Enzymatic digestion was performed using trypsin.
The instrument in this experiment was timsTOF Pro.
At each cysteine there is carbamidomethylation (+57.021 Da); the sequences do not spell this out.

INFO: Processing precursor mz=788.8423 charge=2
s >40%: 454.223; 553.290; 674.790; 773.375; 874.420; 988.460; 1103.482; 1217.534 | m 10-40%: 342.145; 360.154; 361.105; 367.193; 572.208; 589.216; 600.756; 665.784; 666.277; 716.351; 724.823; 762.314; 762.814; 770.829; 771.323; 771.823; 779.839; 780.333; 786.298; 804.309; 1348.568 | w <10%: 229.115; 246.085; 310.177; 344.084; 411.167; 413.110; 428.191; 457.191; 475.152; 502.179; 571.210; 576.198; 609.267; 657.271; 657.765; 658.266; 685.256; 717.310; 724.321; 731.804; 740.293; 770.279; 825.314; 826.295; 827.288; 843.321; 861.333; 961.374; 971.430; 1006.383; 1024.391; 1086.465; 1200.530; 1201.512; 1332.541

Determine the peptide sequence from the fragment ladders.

The precursor is at m/z 788.8423, its charge is 2+, and its neutral mass is 1575.670 Da.

y series | from C-terminus | start H2O + H+ (19.018):
y? 367.193: +348.175 = an open gap
y? 454.223: +87.030 = S
y? 553.290: +99.067 = V
y? 716.351: +163.061 = Y
y? 773.375: +57.024 = G
y? 874.420: +101.045 = T
y? 988.460: +114.040 = N
y? 1103.482: +115.022 = D
y? 1217.534: +114.052 = N
y? 1348.568: +131.034 = M
Difference between MH+ and the last y ion: 228.11 = a gap consistent with D + L/I, or E + V, or M + P

b ions: N-terminus first, starting mass one proton (1.007):
b2 229.115: +228.108 = a gap consistent with D + L/I, or E + V, or M + P
b3 360.154: +131.039 = M
b5 589.216: +229.062 = a gap consistent with D + N
b7 804.309: +215.093 = a gap consistent with N + T, or Q + S
b8 861.333: +57.024 = G
b9 1024.391: +163.058 = Y

From these steps alone: <gap 228.108>MNDNTGYVS<gap 348.175>.

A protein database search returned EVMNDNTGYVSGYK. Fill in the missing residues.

Gap 228.108 -> EV (228.111)
Gap 348.175 -> GYK (348.180)
Its calculated mass is 1575.688 Da, and the precursor gives 1575.670.

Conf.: 99%
Identified fragments: 773.375 is y7, 454.223 is y4, 1217.534 is y11, 1103.482 is y10, 988.460 is y9, 674.790 is y12^2+, 553.290 is y5, 874.420 is y8, 666.277 is y12-NH3^2+, 716.351 is y6, 367.193 is y3, 780.333 is prec-NH3^2+, 1348.568 is y12, 786.298 is b7-H2O, 589.216 is b5, 665.784 is y12-H2O^2+, 360.154 is b3, 342.145 is b3-H2O, 600.756 is y11-NH3^2+, 779.839 is prec-H2O^2+, 804.309 is b7, 571.210 is b5-H2O, 609.267 is y11^2+, 1024.391 is b9, 475.152 is MNDN internal, 1006.383 is b9-H2O, 843.321 is b8-H2O, 229.115 is b2, 861.333 is b8, 1086.465 is y10-NH3, 971.430 is y9-NH3, 685.256 is b6-H2O, 724.321 is y13^2+